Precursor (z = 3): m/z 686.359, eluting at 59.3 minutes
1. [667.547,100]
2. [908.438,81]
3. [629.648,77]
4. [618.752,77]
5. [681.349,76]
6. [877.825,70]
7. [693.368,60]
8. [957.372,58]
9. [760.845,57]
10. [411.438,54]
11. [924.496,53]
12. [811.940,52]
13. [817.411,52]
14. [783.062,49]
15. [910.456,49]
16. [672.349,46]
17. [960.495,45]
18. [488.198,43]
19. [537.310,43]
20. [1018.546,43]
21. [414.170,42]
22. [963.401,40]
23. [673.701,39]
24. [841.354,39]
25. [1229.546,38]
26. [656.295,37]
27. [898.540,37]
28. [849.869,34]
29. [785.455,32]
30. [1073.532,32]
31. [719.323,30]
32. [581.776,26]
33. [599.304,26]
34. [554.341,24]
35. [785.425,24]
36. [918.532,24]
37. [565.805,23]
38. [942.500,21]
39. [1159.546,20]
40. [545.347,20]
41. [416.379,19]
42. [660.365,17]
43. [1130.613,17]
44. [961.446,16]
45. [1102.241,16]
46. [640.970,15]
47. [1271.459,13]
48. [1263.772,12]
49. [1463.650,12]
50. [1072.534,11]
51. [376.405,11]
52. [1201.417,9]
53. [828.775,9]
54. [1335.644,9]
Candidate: AKTEELLLSYYSDLVNAK
Chance of being right: 60%
Measured neutral mass: 2056.055 Da
Marked peaks:
- 565.805: b10-H2O^2+
- 672.349: b6
- 693.368: y12^2+
- 785.455: b7
- 898.540: b8
- 1072.534: y9
- 1130.613: b10-H2O
- 1159.546: y10

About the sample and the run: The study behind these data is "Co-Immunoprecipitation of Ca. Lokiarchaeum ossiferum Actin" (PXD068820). The sample analysed here came from Candidatus Lokiarchaeum ossiferum. The sample: material: formaldehyde-crosslinked cell lysate; treatment: IgG beads (control); extract: immunoprecipitation, on-bead digest. The protein sample was treated with trypsin for digestion. Measured on timsTOF HT.